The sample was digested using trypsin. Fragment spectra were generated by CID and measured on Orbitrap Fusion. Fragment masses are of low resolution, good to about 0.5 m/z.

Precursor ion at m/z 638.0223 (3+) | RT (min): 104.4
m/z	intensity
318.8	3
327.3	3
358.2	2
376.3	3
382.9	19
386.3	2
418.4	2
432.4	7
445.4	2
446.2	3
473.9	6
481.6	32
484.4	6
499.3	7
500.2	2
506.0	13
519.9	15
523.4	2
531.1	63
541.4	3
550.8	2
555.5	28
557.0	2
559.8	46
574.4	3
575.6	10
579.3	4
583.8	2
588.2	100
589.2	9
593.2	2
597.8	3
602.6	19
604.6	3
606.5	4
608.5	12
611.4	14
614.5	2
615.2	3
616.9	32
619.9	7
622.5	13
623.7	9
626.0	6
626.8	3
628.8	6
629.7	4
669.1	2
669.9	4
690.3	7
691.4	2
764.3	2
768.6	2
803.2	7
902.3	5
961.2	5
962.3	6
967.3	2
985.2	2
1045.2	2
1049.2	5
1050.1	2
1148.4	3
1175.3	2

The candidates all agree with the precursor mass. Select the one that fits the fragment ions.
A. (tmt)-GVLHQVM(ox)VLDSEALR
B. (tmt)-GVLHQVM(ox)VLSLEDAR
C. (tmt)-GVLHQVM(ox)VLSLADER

A, which is (tmt)-GVLHQVM(ox)VLDSEALR.

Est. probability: 0.99
Peak labels:
555.5 b8²⁺
382.9 b5²⁺
506.0 b7²⁺
608.5 a4
499.3 b3
690.3 y6
902.3 y8
691.4 y6 M+1
386.3 b2
500.2 b3 M+1